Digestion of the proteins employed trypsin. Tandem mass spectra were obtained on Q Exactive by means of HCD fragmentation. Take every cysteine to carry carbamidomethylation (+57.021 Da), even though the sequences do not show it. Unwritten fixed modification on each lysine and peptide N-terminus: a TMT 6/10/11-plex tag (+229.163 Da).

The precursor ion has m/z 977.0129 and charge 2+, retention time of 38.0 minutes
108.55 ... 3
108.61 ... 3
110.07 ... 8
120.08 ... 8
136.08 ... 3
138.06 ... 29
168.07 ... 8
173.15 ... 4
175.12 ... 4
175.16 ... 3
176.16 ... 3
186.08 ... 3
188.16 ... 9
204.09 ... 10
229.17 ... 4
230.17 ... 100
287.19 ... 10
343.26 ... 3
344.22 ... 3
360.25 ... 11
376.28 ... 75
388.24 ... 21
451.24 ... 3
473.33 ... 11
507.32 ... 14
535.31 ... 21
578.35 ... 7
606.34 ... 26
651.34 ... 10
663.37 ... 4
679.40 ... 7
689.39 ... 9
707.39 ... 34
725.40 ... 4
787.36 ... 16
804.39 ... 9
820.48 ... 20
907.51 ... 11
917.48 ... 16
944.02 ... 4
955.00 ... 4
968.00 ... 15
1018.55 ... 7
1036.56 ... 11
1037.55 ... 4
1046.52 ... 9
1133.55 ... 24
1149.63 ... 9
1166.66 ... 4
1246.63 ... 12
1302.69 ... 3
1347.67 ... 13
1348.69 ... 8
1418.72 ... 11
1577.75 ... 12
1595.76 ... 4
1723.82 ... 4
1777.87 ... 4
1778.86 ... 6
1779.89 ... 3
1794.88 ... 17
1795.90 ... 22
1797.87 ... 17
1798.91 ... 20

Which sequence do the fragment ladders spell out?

At charge 2+, a precursor m/z of 977.0129 gives a neutral mass of 1952.011 Da.

y series, reading in from the C-terminus, initial value water plus a proton (19.018):
y1 376.28: +357.26 = K(+229.16)
y3 651.34: +275.06 = maybe C(+57.02) + D; order not shown
y4 804.39: +153.05 = H(+15.99)
y5 917.48: +113.09 = L/I
y6 1046.52: +129.04 = E
y7 1133.55: +87.03 = S
y8 1246.63: +113.08 = L/I
y9 1347.67: +101.04 = T
y10 1418.72: +71.05 = A
Remaining mass between the last y ion and MH+: 534.30 = a gap, not read here

b ions read from the N-terminal end; the starting point is a proton (1.007):
b1 287.19: +286.18 = G with the terminal +229.16
b2 388.24: +101.05 = T
b3 535.31: +147.07 = F
b4 606.34: +71.03 = A
b5 707.39: +101.05 = T
b6 820.48: +113.09 = L/I
b7 907.51: +87.03 = S
b8 1036.56: +129.05 = E
b9 1149.63: +113.07 = L/I
b10 1302.69: +153.06 = H(+15.99)
b12 1577.75: +275.06 = maybe C(+57.02) + D; order not shown
Interval from the last b ion to the full peptide (MH+ less H2O): 357.26 = K(+229.16)

From these steps alone: GTFATLSELH(ox)[gap 275.06]K. I and L are not distinguished.

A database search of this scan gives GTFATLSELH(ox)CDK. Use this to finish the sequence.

275.06 = C(cam)D (calculated 275.058)
Calculated mass 1952.008 Da; observed 1952.011 Da.

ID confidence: 0.90
Explained peaks:
110.07,Imm-H
120.08,Imm-F
230.17,whole tag
287.19,b1
360.25,a2
376.28,y1
388.24,b2
507.32,a3
535.31,b3
578.35,a4
606.34,b4
651.34,y3
679.40,a5
689.39,b5-H2O
707.39,b5
787.36,y4-NH3
804.39,y4
820.48,b6
907.51,b7
917.48,y5
968.00,prec-H2O 2+
1018.55,b8-H2O
1036.56,b8
1046.52,y6
1133.55,y7
1149.63,b9
1246.63,y8
1302.69,b10
1347.67,y9
1418.72,y10
1577.75,b12